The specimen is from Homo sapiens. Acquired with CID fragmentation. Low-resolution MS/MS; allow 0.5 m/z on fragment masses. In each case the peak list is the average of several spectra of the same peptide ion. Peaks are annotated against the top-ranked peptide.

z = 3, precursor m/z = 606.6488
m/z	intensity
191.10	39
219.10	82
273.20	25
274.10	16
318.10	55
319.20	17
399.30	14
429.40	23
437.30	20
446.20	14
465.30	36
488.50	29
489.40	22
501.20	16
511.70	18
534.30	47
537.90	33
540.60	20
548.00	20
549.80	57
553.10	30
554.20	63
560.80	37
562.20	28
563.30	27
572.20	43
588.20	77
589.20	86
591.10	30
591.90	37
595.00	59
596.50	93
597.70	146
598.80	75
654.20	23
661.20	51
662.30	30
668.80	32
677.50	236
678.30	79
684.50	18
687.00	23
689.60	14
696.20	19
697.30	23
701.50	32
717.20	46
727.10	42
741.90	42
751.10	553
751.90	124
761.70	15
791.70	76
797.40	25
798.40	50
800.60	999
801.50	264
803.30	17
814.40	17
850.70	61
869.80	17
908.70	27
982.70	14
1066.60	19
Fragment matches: y7 (797.40), y12^2+ (677.50), y13^2+ +F (751.10), y14^2+ +V (800.60), b2 +AF (219.10), b3 +V (318.10), b4 +F (465.30), b12^2+ (687.00), b11-H2O^2+ (596.50), a2 (191.10)
Best match: AFVFPKESDTSYVSLK 0.90
Modified residues: none
Elemental formula: C85H128N18O26
Share of listed intensity explained: 48%
Cleavages seen: 5 of 15
Protein: C-reactive protein (CRP, P02741)
Protein positions: 26-41
Order taken from the database: A1-F2, P5-D9, T10-Y12, V13-K16